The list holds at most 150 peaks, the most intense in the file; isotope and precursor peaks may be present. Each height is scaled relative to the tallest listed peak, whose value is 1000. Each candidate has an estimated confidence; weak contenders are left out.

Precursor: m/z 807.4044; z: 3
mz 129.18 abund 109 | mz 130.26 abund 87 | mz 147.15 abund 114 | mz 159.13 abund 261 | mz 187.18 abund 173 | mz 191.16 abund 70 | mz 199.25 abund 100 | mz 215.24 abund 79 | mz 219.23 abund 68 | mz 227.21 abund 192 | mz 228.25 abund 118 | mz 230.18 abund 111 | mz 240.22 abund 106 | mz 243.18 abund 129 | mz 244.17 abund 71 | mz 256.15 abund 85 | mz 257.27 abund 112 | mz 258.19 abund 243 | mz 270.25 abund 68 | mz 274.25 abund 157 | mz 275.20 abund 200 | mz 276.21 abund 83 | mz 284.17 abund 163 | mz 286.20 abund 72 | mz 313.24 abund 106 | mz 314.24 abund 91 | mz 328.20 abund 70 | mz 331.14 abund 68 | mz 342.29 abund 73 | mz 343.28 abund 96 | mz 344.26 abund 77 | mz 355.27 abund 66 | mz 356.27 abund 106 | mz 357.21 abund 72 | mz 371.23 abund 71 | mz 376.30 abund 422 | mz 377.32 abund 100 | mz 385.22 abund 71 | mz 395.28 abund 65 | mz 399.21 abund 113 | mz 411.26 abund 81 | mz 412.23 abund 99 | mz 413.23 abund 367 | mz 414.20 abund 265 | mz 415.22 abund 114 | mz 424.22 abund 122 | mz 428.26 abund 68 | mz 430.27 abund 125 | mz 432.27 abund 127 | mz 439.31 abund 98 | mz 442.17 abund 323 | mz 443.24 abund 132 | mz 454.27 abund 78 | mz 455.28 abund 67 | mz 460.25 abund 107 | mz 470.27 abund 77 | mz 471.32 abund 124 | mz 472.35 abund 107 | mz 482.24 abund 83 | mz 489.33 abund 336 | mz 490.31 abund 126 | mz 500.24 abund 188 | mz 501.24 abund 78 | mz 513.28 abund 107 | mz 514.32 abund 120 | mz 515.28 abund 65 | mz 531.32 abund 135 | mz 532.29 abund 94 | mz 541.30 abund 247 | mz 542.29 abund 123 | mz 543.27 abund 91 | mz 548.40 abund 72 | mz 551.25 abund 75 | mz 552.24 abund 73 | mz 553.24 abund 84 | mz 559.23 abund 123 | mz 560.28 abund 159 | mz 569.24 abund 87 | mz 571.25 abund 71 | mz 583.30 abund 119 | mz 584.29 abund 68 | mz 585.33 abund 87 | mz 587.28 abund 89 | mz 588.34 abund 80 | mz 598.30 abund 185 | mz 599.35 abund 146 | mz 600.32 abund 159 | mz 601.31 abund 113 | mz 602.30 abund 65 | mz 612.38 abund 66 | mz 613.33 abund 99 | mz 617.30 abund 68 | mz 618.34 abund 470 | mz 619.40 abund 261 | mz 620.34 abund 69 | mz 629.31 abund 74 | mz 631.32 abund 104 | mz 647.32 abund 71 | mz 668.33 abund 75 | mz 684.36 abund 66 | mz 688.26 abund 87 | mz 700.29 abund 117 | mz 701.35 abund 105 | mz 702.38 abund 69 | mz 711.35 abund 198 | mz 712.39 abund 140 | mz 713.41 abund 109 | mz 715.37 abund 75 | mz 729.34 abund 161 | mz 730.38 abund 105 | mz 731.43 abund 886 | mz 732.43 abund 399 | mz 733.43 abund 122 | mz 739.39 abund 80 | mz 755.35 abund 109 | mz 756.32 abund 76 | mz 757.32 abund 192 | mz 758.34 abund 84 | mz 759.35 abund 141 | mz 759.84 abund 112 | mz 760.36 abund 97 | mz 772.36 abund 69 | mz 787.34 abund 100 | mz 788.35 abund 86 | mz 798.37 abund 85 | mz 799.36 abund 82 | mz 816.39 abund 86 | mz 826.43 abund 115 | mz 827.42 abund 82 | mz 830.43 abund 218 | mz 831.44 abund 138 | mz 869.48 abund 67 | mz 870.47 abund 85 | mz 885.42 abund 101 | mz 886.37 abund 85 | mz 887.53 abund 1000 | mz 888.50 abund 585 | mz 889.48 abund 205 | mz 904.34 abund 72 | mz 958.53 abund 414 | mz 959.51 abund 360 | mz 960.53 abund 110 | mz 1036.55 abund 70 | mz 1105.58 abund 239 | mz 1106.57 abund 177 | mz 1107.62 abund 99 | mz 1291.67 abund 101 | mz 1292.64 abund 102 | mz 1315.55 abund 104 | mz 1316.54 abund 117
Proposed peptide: EGSWVGLSSPEGEFAGVLELTQK
Estimated confidence: almost certain
Other contenders: none close
Chemical formula: C108H166N26O37
Intensity explained: 42%
Bond coverage: 16 of 22
Organism: Trichodesmium erythraeum
Measured neutral mass: 2419.191 Da
Order not fixed by the main ion series: E1-W4, G6-L7, P10-E11, G12-E13
Peaks accounted for: [(147.15, "y1"), (159.13, "immonium W"), (258.19, "y2-17"), (275.20, "y2"), (376.30, "y3"), (377.32, "y3 13C"), (442.17, "b4-18"), (443.24, "b4-18 13C"), (460.25, "b4"), (471.32, "y4-18"), (489.33, "y4"), (490.31, "y4 13C"), (559.23, "b5"), (598.30, "b6-18"), (600.32, "y5-18"), (618.34, "y5"), (711.35, "b7-18 or y13^2"), (729.34, "b7"), (731.43, "y6"), (732.43, "y6 13C"), (759.35, "y14^2"), (798.37, "b8-18"), (816.39, "b8"), (830.43, "y7"), (831.44, "y7 13C"), (869.48, "y8-18"), (870.47, "y8-17"), (885.42, "b9-18"), (887.53, "y8"), (888.50, "y8 13C"), (958.53, "y9"), (1105.58, "y10"), (1106.57, "y10 13C"), (1291.67, "y12"), (1292.64, "y12 13C"), (1315.55, "b13")]

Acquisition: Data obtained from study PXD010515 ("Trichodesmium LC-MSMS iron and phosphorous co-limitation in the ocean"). Species of origin: Trichodesmium erythraeum IMS101. Conditions of this sample: strain: IMS101. enzyme=trypsin. Recorded on Orbitrap Fusion. The fragment scans are low resolution (about ±0.5 m/z).